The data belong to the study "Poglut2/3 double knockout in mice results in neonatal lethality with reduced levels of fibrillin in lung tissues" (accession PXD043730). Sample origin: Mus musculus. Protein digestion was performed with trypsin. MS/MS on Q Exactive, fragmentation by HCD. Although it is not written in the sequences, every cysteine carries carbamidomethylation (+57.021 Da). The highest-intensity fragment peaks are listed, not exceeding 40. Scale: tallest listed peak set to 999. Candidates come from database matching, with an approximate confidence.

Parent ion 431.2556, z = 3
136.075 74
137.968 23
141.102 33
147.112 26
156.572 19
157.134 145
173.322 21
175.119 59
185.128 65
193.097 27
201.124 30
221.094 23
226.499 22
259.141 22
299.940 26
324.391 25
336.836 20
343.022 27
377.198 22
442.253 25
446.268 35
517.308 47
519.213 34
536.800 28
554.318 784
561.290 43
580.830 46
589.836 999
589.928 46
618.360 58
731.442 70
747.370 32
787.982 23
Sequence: IAGYRLTAGLTR
Reliability: near certain, 99%
Modified residues: none; Error: +3.2 ppm; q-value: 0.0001
Marked peaks: immonium Y at 136.075; a2 at 157.134; y1 at 175.119; b2 at 185.128; internal GY-CO at 193.097; internal GY at 221.094; y2-NH3 at 259.141; y4 at 446.268; y5 at 517.308; y10++ at 554.318; y11-H2O++ at 580.830; y11++ at 589.836; y6 at 618.360; y7 at 731.442